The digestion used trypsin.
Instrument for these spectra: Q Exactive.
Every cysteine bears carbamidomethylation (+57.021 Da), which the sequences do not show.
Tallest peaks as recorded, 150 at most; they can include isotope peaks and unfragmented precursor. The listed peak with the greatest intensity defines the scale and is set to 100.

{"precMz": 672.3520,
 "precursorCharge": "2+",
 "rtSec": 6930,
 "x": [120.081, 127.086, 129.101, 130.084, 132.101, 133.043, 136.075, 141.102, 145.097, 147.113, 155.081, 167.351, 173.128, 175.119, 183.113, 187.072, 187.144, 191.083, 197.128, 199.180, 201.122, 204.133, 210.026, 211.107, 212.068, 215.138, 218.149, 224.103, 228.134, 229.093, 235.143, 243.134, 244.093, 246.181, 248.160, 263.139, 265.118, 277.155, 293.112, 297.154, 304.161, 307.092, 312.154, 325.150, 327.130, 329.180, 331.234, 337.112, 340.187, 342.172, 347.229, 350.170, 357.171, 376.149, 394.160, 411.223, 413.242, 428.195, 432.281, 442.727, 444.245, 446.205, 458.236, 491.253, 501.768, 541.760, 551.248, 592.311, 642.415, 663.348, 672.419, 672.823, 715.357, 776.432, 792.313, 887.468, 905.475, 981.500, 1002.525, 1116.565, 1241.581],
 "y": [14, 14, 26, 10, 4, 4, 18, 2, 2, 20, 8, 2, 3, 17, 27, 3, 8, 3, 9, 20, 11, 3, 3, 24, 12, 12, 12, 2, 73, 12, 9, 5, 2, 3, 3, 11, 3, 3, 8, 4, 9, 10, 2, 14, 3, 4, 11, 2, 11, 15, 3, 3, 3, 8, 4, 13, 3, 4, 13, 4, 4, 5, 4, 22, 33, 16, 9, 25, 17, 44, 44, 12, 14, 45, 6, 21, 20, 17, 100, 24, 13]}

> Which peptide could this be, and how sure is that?
1) LNNPELACTLAK (almost certain)

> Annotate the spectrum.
{"129.101": "y1-H2O+", "130.084": "y1-NH3+", "133.043": "immonium C(cam)", "147.113": "y1+", "187.144": "internal TL-CO", "197.128": "internal TL-H2O", "201.122": "y2-NH3+", "211.107": "b2-NH3+", "215.138": "internal TL", "218.149": "y2+", "228.134": "b2+", "229.093": "internal NN", "243.134": "internal EL", "325.150": "b3-NH3+", "331.234": "y3+", "340.187": "internal PEL", "342.172": "b3+", "411.223": "internal PELA", "432.281": "y4+", "446.205": "internal LACT", "501.768": "y9++", "551.248": "b5-NH3+", "592.311": "y5+", "663.348": "y6+", "776.432": "y7+", "887.468": "y8-H2O+", "905.475": "y8+", "1002.525": "y9+", "1116.565": "y10+"}

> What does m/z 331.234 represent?
The annotation at m/z 331.234 is y3+, which stands for the last 3 residues (LAK), charge 1+.

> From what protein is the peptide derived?
14-3-3 protein theta (YWHAQ, P27348), residues 182 to 193.